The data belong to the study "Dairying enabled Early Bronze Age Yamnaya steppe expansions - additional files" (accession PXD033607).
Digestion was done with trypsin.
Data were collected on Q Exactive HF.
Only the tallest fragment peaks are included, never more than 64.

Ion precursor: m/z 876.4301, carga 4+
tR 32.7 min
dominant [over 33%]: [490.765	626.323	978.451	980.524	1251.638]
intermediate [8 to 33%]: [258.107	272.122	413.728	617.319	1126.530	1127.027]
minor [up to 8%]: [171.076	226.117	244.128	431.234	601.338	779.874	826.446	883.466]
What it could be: unknown
Neutral mass: 3501.691 Da